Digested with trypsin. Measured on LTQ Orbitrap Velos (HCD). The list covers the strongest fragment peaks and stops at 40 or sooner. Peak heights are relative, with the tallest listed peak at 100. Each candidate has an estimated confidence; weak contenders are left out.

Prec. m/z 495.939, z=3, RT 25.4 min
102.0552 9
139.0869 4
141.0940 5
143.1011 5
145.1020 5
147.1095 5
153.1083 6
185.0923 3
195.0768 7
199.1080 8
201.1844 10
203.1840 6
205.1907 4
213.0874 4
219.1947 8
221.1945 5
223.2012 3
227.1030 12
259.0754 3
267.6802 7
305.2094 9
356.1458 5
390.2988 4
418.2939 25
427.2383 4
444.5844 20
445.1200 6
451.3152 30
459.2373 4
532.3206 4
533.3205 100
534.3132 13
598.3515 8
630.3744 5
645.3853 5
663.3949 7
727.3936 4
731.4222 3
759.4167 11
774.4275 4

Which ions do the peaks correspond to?
451.32	y1
598.35	y2
727.39	y3
418.29	b1
533.32	b2
630.37	b3
759.42	b4
663.39	y3-CH4SO
390.30	a1
731.42	a4
185.09	int DP-CO
199.11	int PE-CO
213.09	int DP
227.10	int PE
356.15	int PEE
102.06	imm(E)
305.21	whole tag

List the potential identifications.
[+304.2054]-LDPEEM[+15.9949]K[+304.2054]
Estimated confidence: 99%
Also possible: none

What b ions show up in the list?
b1, b2, b3 and b4.

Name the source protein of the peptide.
RCG54790, isoform CRA_c (Tomm5, A6IJ86, Rattus norvegicus), residues 11 to 17.